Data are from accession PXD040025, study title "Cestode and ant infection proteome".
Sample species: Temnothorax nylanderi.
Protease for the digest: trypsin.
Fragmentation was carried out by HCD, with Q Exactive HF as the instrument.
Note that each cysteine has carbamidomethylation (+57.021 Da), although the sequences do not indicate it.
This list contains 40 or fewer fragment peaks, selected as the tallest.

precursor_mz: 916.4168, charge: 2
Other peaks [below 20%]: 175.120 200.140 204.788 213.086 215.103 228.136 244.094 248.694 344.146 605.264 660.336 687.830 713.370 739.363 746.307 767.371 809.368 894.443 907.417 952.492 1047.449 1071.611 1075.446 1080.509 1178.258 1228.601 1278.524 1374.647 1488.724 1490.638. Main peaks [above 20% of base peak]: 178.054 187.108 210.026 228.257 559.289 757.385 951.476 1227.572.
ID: DVENFFEGHPTPGTER
ID confidence: firm, 99%
Intensity explained: 58%
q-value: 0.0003
Observed mass: 1830.819 Da
Matched peaks:
- y1, 175.120
- y5, 559.289
- y6, 660.336
- y7, 757.385
- y8, 894.443
- y9, 951.476
- y10, 1080.509
- y11, 1227.572
- y12, 1374.647
- y12++, 687.830
- y14++, 809.368
- b2, 215.103
- b3, 344.146
- b5, 605.264
- b9, 1075.446
- a2, 187.108
- a9, 1047.449
- precursor-H2O++, 907.417
- int. EN, 244.094